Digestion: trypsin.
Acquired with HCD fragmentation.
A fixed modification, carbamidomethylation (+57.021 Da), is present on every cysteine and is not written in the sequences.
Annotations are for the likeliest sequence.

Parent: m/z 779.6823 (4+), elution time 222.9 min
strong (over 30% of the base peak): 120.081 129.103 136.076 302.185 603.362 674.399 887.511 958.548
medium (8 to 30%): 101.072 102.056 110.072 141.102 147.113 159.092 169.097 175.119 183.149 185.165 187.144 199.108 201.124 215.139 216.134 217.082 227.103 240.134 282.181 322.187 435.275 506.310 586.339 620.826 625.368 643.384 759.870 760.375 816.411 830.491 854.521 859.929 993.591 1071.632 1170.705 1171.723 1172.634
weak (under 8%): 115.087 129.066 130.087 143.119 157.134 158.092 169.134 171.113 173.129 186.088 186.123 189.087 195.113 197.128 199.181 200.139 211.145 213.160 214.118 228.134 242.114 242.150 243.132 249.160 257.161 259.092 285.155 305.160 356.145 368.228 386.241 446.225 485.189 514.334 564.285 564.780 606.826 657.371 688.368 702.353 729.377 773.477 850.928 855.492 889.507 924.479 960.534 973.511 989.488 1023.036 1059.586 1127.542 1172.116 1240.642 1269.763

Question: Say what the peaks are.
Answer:
y1+ +R 175.12
y2+ +F 322.19
y3+ +L 435.28
y4+ +A 506.31
y5+ +P 603.36
y5++ 302.19
y6+ +A 674.40
y7+ +V 773.48
y8+ +G 830.49
y9+ +G 887.51
y10+ +A 958.55
y11+ +L 1071.63
y12+ +V 1170.71
y13+ +V 1269.76
b2++ +KK 129.10
b3+ +E 386.24
b4+ +K 514.33
b5+ +E 643.38
b9++ 564.29
b10+ +L 1240.64
b10++ 620.83
b11++ +Y 702.35
b12++ +D 759.87
b13++ +L 816.41
b14++ +S 859.93
b16++ +KV 973.51
b17++ +V 1023.04
b21++ 1172.12
y1-NH3+ 158.09
y2-NH3+ 305.16
y5-NH3+ 586.34
y6-NH3+ 657.37
b3-H2O+ 368.23
b4-NH3++ 249.16
b5-H2O+ 625.37
b14-H2O++ 850.93
internal-AG-CO 101.07
internal-AG 129.07
internal-AP-CO 141.10
internal-VA-CO 143.12
internal-AP 169.10
internal-VA 171.11
internal-LS-CO 173.13
internal-VL-CO 185.17
internal-AGG 186.09
internal-EP-CO 199.11
internal-LS 201.12
internal-VL 213.16
internal-GGV 214.12
internal-EL-CO 215.14
internal-SK 216.13
internal-EP 227.10
internal-GVA 228.13
internal-APA 240.13
internal-LAG 242.15
internal-EL 243.13
internal-EE 259.09
internal-PAL 282.18
internal-AGGV 285.16
internal-EPE 356.15
internal-EPEE 485.19
E immonium 102.06
F immonium 120.08
Y immonium 136.08
b12++ isotope 760.38

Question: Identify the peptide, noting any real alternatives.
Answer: KKEKEPEEELYDLSKVVLAGGVAPALFR
Conf.: 99%
Other candidates: n/a

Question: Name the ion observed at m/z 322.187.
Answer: You are looking at y2+ at m/z 322.187, which corresponds to the last 2 residues (FR), charge 1+.

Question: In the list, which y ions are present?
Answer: y1, y2, y3, y4, y5, y6, y7, y8, y9, y10, y11, y12 and y13.